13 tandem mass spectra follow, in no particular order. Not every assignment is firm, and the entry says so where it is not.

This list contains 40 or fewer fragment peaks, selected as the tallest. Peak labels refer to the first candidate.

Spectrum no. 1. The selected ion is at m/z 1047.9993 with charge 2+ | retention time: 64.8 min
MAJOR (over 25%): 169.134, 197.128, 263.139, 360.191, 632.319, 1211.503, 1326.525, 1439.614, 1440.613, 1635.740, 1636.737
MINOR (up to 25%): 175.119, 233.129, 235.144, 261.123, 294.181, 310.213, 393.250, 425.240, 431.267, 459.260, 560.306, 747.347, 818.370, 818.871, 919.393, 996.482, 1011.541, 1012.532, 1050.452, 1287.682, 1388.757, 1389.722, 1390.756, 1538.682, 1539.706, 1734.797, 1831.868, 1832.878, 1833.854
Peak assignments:
* 175.119 = y1
* 632.319 = y4
* 747.347 = y5
* 919.393 = y7
* 1211.503 = y9
* 1326.525 = y10
* 1439.614 = y11
* 1538.682 = y12
* 1635.740 = y13
* 818.370 = y13^2
* 1734.797 = y14
* 1831.868 = y15
* 263.139 = b2
* 360.191 = b3
* 459.260 = b4
* 235.144 = a2
* 431.267 = a4
* 169.134 = internal PV-CO
* 197.128 = internal PV
* 233.129 = internal YP-CO
* 261.123 = internal YP
* 294.181 = internal PVP
* 310.213 = internal PVI
* 393.250 = internal PVPV
* 425.240 = internal PVIN[Deamidated]
* 818.871 = y13^2 isotope
* 1440.613 = y11 isotope
* 1636.737 = y13 isotope
* 1832.878 = y15 isotope
Ranking: {"VYPVPVIN[Deamidated]YEGDDFYFR via the M+1 peak": 0.90}
Mods: deamidation on N8; Chemical formula: C101H136N20O29; Calculated mass: 2092.9782 Da

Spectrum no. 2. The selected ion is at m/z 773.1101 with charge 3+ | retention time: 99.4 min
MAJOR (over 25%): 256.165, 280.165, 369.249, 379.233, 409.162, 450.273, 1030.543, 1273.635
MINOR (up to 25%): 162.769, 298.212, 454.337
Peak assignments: none made
Ranking: none found

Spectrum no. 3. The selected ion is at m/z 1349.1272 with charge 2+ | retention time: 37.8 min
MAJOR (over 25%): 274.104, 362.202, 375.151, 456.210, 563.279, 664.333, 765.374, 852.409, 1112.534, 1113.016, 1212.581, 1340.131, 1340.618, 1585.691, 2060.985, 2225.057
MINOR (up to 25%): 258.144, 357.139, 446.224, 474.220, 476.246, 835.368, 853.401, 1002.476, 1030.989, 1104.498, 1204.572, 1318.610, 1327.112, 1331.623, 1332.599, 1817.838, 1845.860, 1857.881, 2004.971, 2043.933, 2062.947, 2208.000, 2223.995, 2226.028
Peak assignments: none made
Ranking: unidentified

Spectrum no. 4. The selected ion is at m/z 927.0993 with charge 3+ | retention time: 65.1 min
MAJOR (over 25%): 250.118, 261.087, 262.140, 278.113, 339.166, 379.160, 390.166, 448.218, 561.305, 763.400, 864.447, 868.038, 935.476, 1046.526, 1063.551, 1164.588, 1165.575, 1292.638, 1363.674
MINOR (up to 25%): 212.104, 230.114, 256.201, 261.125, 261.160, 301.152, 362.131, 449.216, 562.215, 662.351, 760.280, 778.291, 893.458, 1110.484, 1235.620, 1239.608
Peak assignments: none made
Ranking: not identified

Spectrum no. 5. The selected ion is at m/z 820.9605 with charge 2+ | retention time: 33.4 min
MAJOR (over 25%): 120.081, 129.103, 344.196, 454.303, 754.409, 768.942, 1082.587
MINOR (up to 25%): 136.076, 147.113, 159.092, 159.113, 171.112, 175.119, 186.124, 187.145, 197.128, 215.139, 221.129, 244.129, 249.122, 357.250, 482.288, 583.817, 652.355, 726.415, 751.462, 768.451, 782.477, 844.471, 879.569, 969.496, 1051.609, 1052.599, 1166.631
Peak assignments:
* 175.119 = y1
* 482.288 = y3
* 751.462 = y6
* 879.569 = y7
* 1051.609 = y9
* 1166.631 = y10
* 583.817 = y10^2
* 215.139 = b2
* 197.128 = b2-H2O
* 344.196 = b3-H2O
* 187.145 = a2
* 120.081 = imm F
Ranking: {"ITFIDGDKGVLLH[Carbamidomethyl]R": 0.75}

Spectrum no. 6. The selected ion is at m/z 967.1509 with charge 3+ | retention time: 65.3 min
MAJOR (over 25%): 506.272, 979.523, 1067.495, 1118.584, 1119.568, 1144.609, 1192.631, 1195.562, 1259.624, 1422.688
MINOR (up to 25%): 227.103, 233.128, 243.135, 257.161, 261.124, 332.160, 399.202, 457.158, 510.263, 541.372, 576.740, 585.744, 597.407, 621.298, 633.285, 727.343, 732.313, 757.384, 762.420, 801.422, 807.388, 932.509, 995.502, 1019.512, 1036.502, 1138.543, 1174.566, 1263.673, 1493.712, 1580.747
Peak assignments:
* 506.272 = y4
* 621.298 = y5
* 807.388 = y6
* 1067.495 = y8
* 1138.543 = y9
* 1195.562 = y10
* 757.384 = b7
* 1019.512 = b9
* 510.263 = b9^2
* 1118.584 = b10
* 332.160 = internal APY
Ranking: {"[Carbamidomethyl]-VKDSNGVYVVPAFTGLGAPYWDPYAR": 0.15, "VK[Carbamidomethyl]DSNGVYVVPAFTGLGAPYWDPYAR": 0.10, "VKD[Carbamidomethyl]SNGVYVVPAFTGLGAPYWDPYAR": 0.05}
The site of the modification is ambiguous.

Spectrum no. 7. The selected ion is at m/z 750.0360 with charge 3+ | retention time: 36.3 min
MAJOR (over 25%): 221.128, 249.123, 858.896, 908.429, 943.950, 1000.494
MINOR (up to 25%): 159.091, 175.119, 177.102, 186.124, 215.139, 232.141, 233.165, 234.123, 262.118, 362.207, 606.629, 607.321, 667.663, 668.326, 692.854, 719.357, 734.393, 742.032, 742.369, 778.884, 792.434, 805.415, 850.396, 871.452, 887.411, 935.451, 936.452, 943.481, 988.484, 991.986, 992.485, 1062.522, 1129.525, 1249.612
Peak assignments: none made
Ranking: no confident match

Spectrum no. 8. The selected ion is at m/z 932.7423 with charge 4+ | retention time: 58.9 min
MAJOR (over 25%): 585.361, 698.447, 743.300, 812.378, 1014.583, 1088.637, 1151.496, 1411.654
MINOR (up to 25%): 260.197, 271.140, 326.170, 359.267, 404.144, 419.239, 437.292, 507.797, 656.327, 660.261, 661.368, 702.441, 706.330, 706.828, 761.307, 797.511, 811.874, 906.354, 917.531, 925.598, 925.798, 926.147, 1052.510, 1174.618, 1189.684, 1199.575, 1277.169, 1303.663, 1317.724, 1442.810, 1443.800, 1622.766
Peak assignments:
* 260.197 = y2
* 359.267 = y3
* 702.441 = y6
* 917.531 = y8
* 1014.583 = y9
* 507.797 = y9^2
* 1174.618 = y10
* 1303.663 = y11
* 271.140 = b3
* 656.327 = internal PSQTEI
Ranking: {"GNVVNLALGFSH[Oxidation]PVDHQLPAGITAEC[Carbamidomethyl]PSQTEIVLK": 0.15, "GNVVNLALGFSHPVDH[Oxidation]QLPAGITAEC[Carbamidomethyl]PSQTEIVLK": 0.15}
The site of the modification is ambiguous.

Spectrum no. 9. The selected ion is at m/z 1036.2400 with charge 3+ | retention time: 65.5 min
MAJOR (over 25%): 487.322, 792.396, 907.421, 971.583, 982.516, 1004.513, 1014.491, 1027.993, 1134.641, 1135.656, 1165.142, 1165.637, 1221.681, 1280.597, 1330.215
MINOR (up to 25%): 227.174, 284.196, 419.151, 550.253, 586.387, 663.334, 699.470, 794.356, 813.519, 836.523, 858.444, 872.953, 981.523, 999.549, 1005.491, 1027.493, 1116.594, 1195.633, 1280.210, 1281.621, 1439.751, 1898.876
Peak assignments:
* 487.322 = y4
* 586.387 = y5
* 699.470 = y6
* 813.519 = y7
* 971.583 = y9
* 1134.641 = y10
* 1165.142 = y21^2
* 1221.681 = y22^2
* 1439.751 = y26^2
* 227.174 = b2
* 284.196 = b3
* 663.334 = b6
* 1116.594 = b10
* 1165.637 = y21^2 isotope
Ranking: {"IIGYTDLPSRLPTQSSQLYGTNLVNLLK via the M+2 peak": 0.90}
Mods: none; Chemical formula: C140H230N36O43; Calculated mass: 3103.6918 Da; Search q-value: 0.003

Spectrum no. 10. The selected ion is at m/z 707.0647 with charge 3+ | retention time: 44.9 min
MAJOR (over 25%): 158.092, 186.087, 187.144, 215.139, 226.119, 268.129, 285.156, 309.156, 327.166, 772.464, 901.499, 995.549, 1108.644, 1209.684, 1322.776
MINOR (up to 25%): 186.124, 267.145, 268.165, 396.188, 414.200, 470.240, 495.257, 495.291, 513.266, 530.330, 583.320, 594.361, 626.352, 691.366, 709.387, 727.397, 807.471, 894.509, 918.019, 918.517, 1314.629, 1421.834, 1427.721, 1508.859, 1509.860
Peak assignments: none made
Ranking: no peptide assigned

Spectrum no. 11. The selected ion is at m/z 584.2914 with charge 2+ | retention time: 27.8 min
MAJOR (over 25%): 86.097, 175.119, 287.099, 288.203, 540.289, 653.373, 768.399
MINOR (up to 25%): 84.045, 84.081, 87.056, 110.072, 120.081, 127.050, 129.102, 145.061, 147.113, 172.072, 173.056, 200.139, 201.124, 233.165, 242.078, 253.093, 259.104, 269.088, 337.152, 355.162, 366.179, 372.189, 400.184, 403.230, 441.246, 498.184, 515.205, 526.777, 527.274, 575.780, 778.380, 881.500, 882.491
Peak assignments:
* 175.119 = y1
* 288.203 = y2
* 403.230 = y3
* 540.289 = y4
* 653.373 = y5
* 768.399 = y6
* 441.246 = y7^2
* 526.777 = y9^2
* 173.056 = b2
* 287.099 = b3
* 400.184 = b4
* 515.205 = b5
* 269.088 = b3-H2O
* 498.184 = b5-NH3
* 145.061 = a2
* 259.104 = a3
* 372.189 = a4
* 575.780 = precursor-NH3^2
* 172.072 = internal GN
* 253.093 = internal HD
* 366.179 = internal DLH
* 86.097 = imm L/I
* 87.056 = imm N
* 110.072 = imm H
Ranking: {"N[Deamidated]GNIDLHDLR": 0.95}
Mods: deamidation on N1; Chemical formula: C48H78N16O18; Calculated mass: 1166.5680 Da; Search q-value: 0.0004

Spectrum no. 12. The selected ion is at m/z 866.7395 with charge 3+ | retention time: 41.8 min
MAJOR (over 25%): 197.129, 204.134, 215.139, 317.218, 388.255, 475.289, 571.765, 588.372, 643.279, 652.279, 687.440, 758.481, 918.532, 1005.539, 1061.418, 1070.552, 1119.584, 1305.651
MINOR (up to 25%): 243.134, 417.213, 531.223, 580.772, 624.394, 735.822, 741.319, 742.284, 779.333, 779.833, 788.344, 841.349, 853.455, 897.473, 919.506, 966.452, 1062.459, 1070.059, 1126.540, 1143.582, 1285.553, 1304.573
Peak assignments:
* 204.134 = y2
* 317.218 = y3
* 388.255 = y4
* 475.289 = y5
* 588.372 = y6
* 687.440 = y7
* 758.481 = y8
* 1005.539 = y10
* 1119.584 = y11
* 1305.651 = y13
* 243.134 = b2
* 1062.459 = b19^2
* 215.139 = a2
Ranking: {"EIGYVH[Carbamidomethyl]SDMGFDANSC[Carbamidomethyl]AVLSAIGK": 0.15, "EIGYVHSDM[Carbamidomethyl]GFDANSC[Carbamidomethyl]AVLSAIGK": 0.10, "EIGYVHSD[Carbamidomethyl]MGFDANSC[Carbamidomethyl]AVLSAIGK": 0.05}
The site of the modification is ambiguous.

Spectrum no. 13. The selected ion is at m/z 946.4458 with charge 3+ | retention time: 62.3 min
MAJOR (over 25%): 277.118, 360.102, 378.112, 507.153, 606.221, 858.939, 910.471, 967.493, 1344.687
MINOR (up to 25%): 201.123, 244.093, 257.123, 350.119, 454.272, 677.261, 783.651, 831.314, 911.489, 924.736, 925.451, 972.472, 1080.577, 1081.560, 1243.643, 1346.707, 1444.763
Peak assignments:
* 454.272 = y4
* 910.471 = y9
* 967.493 = y10
* 1080.577 = y11
* 1243.643 = y12
* 1344.687 = y13
* 378.112 = b3
* 507.153 = b4
* 606.221 = b5
* 677.261 = b6
* 360.102 = b3-H2O
* 350.119 = a3
* 201.123 = internal VT
* 244.093 = internal DQ
* 257.123 = internal QGA
* 277.118 = internal FE
Ranking: {"C[Pyro-carbamidomethyl]SFEVAAFDQGAQVTYLGPSGSQIGHK": 0.40}

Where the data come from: The proteins had been digested by trypsin. Tandem mass spectra were obtained on Q Exactive HF by means of HCD fragmentation.